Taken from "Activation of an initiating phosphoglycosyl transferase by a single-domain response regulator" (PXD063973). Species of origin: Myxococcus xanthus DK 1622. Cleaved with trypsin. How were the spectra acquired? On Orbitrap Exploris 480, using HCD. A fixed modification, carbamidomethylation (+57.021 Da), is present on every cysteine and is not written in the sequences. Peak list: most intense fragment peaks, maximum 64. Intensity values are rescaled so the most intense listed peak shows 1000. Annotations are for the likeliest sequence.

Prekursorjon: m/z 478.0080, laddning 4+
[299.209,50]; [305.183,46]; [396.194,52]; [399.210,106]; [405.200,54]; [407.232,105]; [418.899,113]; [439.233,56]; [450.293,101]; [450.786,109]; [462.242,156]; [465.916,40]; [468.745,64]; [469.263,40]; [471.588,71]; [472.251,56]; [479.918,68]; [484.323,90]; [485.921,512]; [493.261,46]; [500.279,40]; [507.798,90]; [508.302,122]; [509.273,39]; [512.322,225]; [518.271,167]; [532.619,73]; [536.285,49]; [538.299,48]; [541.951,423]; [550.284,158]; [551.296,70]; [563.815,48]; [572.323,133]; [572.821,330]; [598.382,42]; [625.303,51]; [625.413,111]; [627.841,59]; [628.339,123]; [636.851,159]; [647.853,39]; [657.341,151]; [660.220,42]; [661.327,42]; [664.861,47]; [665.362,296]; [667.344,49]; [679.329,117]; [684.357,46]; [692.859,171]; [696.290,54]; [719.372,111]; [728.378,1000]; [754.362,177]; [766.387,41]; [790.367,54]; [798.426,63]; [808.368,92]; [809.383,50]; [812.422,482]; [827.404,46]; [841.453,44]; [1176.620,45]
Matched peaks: 399.21 (b4) | 405.20 (b8-H2O²⁺) | 462.24 (b13³⁺) | 485.92 (b14³⁺) | 518.27 (b15³⁺) | 541.95 (b16³⁺) | 625.30 (b6) | 657.34 (b12²⁺) | 692.86 (b13²⁺) | 719.37 (b14-H2O²⁺) | 728.38 (b14²⁺) | 812.42 (b16²⁺) | 827.40 (b8) | 1176.62 (b11)
Likeliest peptide: RGQGPETTIVHHAAPAPVA, 98%
PTMs: none
Formula: C83H133N27O25
Precursor mass error: +3.3 ppm
Backbone bonds with an ion: 9 of 18
Measured neutral mass: 1908.003 Da